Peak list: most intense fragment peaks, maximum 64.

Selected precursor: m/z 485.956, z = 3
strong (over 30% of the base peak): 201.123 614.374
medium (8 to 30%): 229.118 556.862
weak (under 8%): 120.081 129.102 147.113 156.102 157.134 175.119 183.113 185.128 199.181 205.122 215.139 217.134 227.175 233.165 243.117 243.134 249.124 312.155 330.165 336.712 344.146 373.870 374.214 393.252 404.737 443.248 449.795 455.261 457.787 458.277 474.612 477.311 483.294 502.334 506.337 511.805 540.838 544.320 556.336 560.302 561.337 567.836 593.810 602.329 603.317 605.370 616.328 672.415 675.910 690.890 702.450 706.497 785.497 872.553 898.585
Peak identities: 175.119 is y1+, 374.214 is y3+, 544.320 is y5+, 672.415 is y6+, 336.712 is y6++, 785.497 is y7+, 393.252 is y7++, 898.585 is y8+, 449.795 is y8++, 506.337 is y9++, 556.862 is y10++, 614.374 is y11++, 229.118 is b2+, 344.146 is b3+, 605.370 is y11-H2O++, 201.123 is a2+, 157.134 is internal-IA-CO, 185.128 is internal-IA, 199.181 is internal-LI-CO, 215.139 is internal-TL, 227.175 is internal-LI, 312.155 is internal-IDT-H2O, 330.165 is internal-IDT, 443.248 is internal-IDTL
Proposed peptides:
1. DIDTLILKGIAQR [99%]
Modifications: none
Bond coverage: 9 of 12
Residues the ladder does not order: D1-I2, G9-I10, A11-Q12

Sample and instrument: Recorded for this sample: run type: standard. Fragmentation used: HCD. No biological sample was used; the peptides were synthesised.